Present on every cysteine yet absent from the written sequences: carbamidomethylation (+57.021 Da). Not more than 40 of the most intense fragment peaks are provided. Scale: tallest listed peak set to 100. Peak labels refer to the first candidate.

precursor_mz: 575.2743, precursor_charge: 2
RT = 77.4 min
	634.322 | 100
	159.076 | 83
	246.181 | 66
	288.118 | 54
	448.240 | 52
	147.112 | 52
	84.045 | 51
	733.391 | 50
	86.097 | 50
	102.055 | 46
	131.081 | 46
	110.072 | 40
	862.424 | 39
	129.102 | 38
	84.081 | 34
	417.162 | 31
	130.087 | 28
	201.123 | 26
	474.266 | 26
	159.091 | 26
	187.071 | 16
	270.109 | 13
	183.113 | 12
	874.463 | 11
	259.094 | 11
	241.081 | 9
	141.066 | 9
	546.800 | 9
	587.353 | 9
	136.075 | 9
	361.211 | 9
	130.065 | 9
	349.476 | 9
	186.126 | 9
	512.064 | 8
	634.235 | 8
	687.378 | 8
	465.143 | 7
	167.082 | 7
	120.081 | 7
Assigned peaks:
m/z 147.112: y(1)
m/z 246.181: y(2)
m/z 361.211: y(3)
m/z 448.240: y(4)
m/z 634.322: y(5)
m/z 733.391: y(6)
m/z 862.424: y(7)
m/z 159.076: b(2)
m/z 288.118: b(3)
m/z 417.162: b(4)
m/z 129.102: y(1)-H2O
m/z 130.087: y(1)-NH3
m/z 141.066: b(2)-H2O
m/z 270.109: b(3)-H2O
m/z 131.081: a(2)
m/z 187.071: int(GE)
m/z 241.081: int(EE-H2O)
m/z 259.094: int(EE)
m/z 84.045: immonium E-H2O
m/z 84.081: immonium K-NH3
m/z 102.055: immonium E
m/z 159.091: immonium W
Assignment: TGEEVWSDVK, probability 0.99
Theoretical neutral mass: 1148.5350 Da
Precursor mass error: -0.8 ppm
Backbone bonds with an ion: 8 of 9
Precursor neutral mass: 1148.534 Da

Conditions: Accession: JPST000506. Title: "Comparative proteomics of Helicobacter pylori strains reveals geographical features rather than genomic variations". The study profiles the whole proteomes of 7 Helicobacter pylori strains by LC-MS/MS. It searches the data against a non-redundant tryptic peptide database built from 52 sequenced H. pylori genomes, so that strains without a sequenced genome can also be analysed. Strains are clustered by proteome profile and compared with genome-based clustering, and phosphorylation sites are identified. Recorded for this sample: organism: Helicobacter pylori. Protein digestion was performed with trypsin.